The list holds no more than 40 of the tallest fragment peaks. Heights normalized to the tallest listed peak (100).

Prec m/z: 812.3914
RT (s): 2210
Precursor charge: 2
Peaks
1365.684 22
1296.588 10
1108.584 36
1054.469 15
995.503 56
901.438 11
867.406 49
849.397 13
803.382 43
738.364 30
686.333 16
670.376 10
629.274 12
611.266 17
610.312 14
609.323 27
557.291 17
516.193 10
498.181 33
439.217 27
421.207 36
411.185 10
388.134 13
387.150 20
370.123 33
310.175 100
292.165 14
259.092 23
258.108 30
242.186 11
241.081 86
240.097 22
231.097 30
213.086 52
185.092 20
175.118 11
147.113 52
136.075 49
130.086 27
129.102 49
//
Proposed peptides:
* (+42.01)-SEEQLKEEGIEYK | near certain
Modified residues: acetylation on the N-terminus
Calculated monoisotopic mass: 1622.7675 Da
Mass error: +0.4 ppm
From protein: Dihydrolipoyl dehydrogenase, mitochondrial (DLD, P09622)
Residues: 405-417
Taxon: Homo sapiens
Measured neutral mass: 1622.768 Da
Residues whose order the peaks leave open: S1-E2, G9-I10
Fragment assignments: 147.11 y1 +K, 310.18 y2 +Y, 439.22 y3 +E, 609.32 y5 +GI, 738.36 y6 +E, 867.41 y7 +E, 995.50 y8 +K, 1108.58 y9 +L, 1365.68 y11 +EQ, 259.09 b2 +(+42.01)-SE, 388.13 b3 +E, 516.19 b4 +Q, 629.27 b5 +L, 129.10 y1-H2O, 130.09 y1-NH3, 292.17 y2-H2O, 421.21 y3-H2O, 849.40 y7-H2O, 610.31 y10-NH3++, 241.08 b2-H2O, 370.12 b3-H2O, 498.18 b4-H2O, 611.27 b5-H2O, 1054.47 b9-H2O, 1296.59 b11-H2O, 231.10 a2, 803.38 prec-H2O++, 240.10 int EQ-H2O, 242.19 int LK, 258.11 int EQ, 387.15 int EEQ, 136.08 Y immonium

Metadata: Sample source (organism): Homo sapiens. Sample conditions: clinical group: histologically normal; time: adult; material: heart; extract: SDS-PAGE gel protein fractionation; method: gel fractionation, LTQ Orbitrap Elite; fraction: 12. Digestion protease: trypsin. Ion dissociation was performed by HCD.